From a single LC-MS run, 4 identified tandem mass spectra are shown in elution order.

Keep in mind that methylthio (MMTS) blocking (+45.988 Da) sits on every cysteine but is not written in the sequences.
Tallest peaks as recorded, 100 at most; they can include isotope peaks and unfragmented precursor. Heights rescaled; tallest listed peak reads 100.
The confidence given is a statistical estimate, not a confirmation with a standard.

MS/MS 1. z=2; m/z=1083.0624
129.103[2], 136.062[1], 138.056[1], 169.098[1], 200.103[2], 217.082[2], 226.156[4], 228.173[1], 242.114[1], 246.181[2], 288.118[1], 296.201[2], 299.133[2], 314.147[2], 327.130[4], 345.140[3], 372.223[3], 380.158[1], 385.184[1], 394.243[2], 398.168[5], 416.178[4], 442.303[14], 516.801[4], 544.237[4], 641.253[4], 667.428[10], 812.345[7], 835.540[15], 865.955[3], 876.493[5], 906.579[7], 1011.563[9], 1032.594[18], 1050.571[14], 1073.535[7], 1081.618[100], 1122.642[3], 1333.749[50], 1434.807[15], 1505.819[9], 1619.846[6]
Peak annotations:
246.181  y2
442.303  y4
835.540  y8
906.579  y9
1122.642  y11
1333.749  y13
1434.807  y14
1505.819  y15
345.140  b4
416.178  b5
544.237  b6
129.103  y1-H2O
228.173  y2-H2O
865.955  y17-NH3^2
327.130  b4-H2O
398.168  b5-H2O
641.253  b7-NH3
812.345  b9-H2O
1073.535  parent-NH3^2
169.098  AP internal
200.103  AQ internal
217.082  SE internal
226.156  PK internal
288.118  SEA internal
299.133  PNS internal
314.147  AQN internal
385.184  AQNA internal
394.243  PAPK internal
Peptide: AGSEAQNATPNSEAPAPKPVVK selected as M+2
Reliability: confident, 99%
Chemical formula: C92H151N27O33; Calculated monoisotopic mass: 2162.0968 Da; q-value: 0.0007; Source protein: Myosin light chain kinase, smooth muscle (Mylk, P11799); Protein positions: 1019-1040

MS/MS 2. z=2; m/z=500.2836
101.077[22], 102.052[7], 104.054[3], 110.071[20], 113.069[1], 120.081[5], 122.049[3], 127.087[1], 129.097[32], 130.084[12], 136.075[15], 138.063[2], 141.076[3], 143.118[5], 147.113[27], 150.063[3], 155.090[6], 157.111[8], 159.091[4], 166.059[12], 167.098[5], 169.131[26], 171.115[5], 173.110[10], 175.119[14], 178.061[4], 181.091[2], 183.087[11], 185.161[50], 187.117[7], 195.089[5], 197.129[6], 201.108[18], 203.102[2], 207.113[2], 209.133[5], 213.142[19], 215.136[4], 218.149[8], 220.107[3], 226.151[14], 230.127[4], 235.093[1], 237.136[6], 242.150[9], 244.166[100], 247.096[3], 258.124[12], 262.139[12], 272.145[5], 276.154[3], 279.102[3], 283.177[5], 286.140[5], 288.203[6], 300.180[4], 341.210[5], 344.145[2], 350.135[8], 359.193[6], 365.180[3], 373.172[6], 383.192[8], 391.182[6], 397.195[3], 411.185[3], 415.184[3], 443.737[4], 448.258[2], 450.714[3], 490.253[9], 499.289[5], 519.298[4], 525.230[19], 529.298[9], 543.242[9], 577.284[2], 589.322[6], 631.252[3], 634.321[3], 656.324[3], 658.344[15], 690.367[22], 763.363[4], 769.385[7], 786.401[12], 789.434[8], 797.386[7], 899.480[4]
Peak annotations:
147.113  y1
244.166  y2
359.193  y3
529.298  y5
658.344  y6
786.401  y7
899.480  y8
130.084  y1-NH3
185.161  a2
286.140  GID internal
383.192  GIDP internal
415.184  EGID internal
Peptide: VLQEGIDPK selected as M+1
Reliability: confident, 99%
Chemical formula: C44H75N11O15; Calculated monoisotopic mass: 997.5444 Da; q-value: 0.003

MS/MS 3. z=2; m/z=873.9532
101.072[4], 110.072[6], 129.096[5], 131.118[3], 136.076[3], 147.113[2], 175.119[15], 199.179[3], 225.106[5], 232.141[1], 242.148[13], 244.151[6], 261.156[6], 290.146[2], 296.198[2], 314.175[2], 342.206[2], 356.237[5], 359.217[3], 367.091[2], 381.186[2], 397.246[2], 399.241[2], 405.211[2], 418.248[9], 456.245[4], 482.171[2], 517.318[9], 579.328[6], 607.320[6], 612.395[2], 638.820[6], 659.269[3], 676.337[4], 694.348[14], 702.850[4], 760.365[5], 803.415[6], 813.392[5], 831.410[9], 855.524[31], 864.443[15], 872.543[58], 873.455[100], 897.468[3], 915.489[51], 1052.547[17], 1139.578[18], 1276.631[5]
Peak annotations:
175.119  y1
290.146  y2
915.489  y9
1052.547  y10
1139.578  y11
1276.631  y12
638.820  y12^2
702.850  y13^2
760.365  y14^2
342.206  b3
607.320  b5
694.348  b6
831.410  b7
897.468  y9-H2O
676.337  b6-H2O
813.392  b7-H2O
199.179  a2
579.328  a5
803.415  a7
864.443  parent-H2O^2
873.455  parent^2
101.072  imm(Q)
110.072  imm(H)
Peptide: LLDQHSHPSGSIAIDR selected as M+1
Reliability: confident, 99%
Chemical formula: C74H120N24O25; Calculated monoisotopic mass: 1744.8856 Da; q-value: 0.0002; Source protein: PDZ and LIM domain 1 (PDLIM1, A0A1D5NU14); Protein positions: 188-203

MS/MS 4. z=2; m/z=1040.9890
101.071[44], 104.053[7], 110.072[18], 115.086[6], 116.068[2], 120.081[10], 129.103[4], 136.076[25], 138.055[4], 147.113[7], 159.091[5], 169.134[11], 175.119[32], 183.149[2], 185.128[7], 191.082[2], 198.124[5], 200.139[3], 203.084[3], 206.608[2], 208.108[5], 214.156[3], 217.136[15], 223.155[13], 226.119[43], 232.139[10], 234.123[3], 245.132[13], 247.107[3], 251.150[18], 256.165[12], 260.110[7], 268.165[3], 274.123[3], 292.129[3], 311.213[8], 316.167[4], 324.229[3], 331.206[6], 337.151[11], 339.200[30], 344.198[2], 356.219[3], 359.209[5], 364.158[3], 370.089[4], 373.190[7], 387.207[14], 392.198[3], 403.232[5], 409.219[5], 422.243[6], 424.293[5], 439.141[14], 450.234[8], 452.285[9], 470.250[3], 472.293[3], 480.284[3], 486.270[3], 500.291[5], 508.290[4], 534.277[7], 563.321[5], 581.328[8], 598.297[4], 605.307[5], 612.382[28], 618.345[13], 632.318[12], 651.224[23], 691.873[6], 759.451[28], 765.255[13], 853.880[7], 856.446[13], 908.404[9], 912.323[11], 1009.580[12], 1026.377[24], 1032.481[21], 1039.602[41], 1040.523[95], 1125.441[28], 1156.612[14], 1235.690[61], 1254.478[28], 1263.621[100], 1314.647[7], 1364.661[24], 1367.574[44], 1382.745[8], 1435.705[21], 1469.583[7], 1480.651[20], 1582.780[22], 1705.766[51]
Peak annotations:
175.119  y1
439.141  y3
651.224  y5
765.255  y6
912.323  y7
1026.377  y8
1125.441  y9
1254.478  y10
1367.574  y11
1480.651  y12
1705.766  y14
245.132  b2
373.190  b3
470.250  b4
598.297  b5
908.404  y15-H2O^2
217.136  a2
339.200  PQI internal
356.219  ILE internal
452.285  PQIL internal
581.328  PQILE internal
101.071  imm(Q)
104.053  imm(M)
120.081  imm(F)
Peptide: IMQPQILEVNFNPDCDR selected as M+3
Reliability: confident, 99%
Chemical formula: C88H140N24O28S3; Calculated monoisotopic mass: 2076.9431 Da; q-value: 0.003

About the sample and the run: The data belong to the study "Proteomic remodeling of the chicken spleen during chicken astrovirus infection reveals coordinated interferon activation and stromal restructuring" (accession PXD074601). Sample origin: Gallus gallus. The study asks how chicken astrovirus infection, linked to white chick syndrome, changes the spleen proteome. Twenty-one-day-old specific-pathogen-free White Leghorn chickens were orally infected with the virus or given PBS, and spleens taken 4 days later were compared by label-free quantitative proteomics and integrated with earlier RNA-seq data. Recorded for this sample: strain: specific-pathogen-free White Leghorn; material: spleen; time: 4 days post-infection. Digest: trypsin. Run on Q Exactive.